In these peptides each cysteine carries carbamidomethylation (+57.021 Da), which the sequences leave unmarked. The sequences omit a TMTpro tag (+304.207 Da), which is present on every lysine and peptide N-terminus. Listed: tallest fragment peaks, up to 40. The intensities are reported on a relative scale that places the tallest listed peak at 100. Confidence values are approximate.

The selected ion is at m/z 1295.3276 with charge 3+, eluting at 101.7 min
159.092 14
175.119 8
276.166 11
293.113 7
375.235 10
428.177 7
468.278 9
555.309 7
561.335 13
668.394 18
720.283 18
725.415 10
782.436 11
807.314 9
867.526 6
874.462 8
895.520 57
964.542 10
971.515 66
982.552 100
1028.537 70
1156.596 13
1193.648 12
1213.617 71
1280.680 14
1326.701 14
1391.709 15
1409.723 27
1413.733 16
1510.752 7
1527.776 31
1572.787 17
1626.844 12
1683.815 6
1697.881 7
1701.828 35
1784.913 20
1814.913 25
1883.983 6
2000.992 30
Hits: {"YSIGGLSPNSEYEIWVSAVNSIGQGPPSESVVTR": "99%"}
Theoretical neutral mass: 3882.9601 Da; Mass error: +0.2 ppm; Order not shown by the fragments: P8-N9, P27-E29, S30-V31
Peak identities: 159.092 Imm-W, 175.119 y1+, 276.166 y2+, 293.113 EY internal, 375.235 y3+, 428.177 PNSE internal, 468.278 b1+, 555.309 b2+, 561.335 y5+, 668.394 b3+, 720.283 PNSEYE internal, 725.415 b4+, 782.436 b5+, 867.526 a6+, 874.462 y8+, 895.520 b6+, 964.542 b7-H2O+, 971.515 y9+, 982.552 b7+, 1028.537 y10+, 1156.596 y11+, 1193.648 b9+, 1213.617 y12+, 1280.680 b10+, 1326.701 y13+, 1391.709 b11-H2O+, 1409.723 b11+, 1413.733 y14+, 1510.752 y15-NH3+, 1527.776 y15+, 1572.787 b12+, 1626.844 y16+, 1683.815 b13-H2O+, 1697.881 y17+, 1701.828 b13+, 1784.913 y18+, 1814.913 b14+, 1883.983 y19+, 2000.992 b15+

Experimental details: Source species: Rattus norvegicus. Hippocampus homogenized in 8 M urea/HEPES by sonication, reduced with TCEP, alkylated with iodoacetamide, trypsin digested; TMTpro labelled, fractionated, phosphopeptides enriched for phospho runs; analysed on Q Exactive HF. The sample: material: hippocampus; time: aged (70 weeks old at start); tmt mix: ethanol gavage and water gavage rats; fraction: 6. Proteins were digested with trypsin. Spectra were acquired on Q Exactive HF.